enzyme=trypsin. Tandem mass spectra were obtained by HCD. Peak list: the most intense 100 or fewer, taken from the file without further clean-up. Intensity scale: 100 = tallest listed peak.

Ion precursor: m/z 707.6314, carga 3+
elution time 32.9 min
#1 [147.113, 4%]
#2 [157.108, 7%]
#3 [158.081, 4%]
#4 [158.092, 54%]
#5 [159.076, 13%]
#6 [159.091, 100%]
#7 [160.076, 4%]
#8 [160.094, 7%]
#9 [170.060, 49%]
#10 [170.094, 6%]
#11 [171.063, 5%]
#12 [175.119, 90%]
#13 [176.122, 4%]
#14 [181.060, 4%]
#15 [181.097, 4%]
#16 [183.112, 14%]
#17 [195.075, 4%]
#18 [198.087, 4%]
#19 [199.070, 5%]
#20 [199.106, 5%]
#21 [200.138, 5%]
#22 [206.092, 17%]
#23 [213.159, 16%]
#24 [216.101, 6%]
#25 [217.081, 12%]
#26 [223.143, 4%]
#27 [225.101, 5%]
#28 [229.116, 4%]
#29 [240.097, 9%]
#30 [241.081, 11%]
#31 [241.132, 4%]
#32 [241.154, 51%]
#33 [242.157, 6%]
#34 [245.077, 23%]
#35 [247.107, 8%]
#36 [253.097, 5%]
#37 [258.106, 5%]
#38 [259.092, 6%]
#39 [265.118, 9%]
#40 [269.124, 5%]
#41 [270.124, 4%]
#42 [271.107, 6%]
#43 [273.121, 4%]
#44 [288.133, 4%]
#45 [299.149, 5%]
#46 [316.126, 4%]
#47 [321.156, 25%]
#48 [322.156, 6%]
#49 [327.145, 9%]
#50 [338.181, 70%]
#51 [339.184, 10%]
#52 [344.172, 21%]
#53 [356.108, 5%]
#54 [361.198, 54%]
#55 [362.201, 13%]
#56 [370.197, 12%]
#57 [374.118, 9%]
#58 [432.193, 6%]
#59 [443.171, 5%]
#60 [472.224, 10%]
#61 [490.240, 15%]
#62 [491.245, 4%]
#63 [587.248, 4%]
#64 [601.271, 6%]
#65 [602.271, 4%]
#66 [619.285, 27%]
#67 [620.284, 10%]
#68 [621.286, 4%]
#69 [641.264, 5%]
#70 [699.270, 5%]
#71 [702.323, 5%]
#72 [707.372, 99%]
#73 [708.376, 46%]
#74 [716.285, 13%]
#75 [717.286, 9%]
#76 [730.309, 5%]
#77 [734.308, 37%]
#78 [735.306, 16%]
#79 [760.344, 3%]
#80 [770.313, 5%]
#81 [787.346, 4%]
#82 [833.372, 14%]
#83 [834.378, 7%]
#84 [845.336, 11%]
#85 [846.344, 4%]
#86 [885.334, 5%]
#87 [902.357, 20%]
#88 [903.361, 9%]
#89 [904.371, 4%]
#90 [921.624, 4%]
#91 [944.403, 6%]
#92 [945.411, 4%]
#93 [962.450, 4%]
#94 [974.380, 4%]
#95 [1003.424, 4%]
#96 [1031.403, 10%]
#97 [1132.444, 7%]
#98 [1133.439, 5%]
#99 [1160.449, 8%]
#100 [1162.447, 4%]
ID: WERE(cam)EDEEQVDEEWR, probability 45% / (cam)-WEREEDEEQVDEEWR, probability 10% / WE(cam)REEDEEQVDEEWR, probability 10% / WEREE(cam)DEEQVDEEWR, probability 5%
These differ only in where the modification sits.
Precursor neutral mass: 2119.872 Da
Interpreted peaks (first sequence):
* 159.091 = Imm-W
* 175.119 = y1+
* 158.092 = y1-NH3+
* 361.198 = y2+
* 734.308 = y5+
* 619.285 = y4+
* 245.077 = int(ED)
* 344.172 = y2-NH3+
* 902.357 = b6+
* 735.306 = y5+ iso1
* 490.240 = y3+
* 833.372 = y6+
* 716.285 = y5-H2O+
* 362.201 = y2+ iso1
* 217.081 = int(ED-CO)
* 241.081 = int(EE-H2O)
* 472.224 = b3+
* 1031.403 = b7+
* 620.284 = y4+ iso1
* 240.097 = int(EQ-H2O)
* 374.118 = int(EDE)
* 903.361 = b6+ iso1
* 717.286 = y5-H2O+ iso1
* 1160.449 = b8+
* 834.378 = y6+ iso1
* 1132.444 = a8+
* 157.108 = y1-H2O+
* 160.094 = Imm-W iso1
* 259.092 = int(EE)
* 944.403 = y7-NH3+
* 601.271 = y4-H2O+
* 885.334 = b6-NH3+
* 770.313 = b5-NH3+
* 443.171 = b6-NH3++
* 258.106 = int(EQ)
* 641.264 = b4-NH3+
* 356.108 = int(EDE-H2O)
* 1133.439 = a8+ iso1
* 176.122 = y1+ iso1
* 288.133 = a2+
* 491.245 = y3+ iso1
* 621.286 = y4+ iso2
* 787.346 = b5+
* 316.126 = b2+
* 945.411 = y7-NH3+ iso1
* 904.371 = b6+ iso2
* 602.271 = y4-H2O+ iso1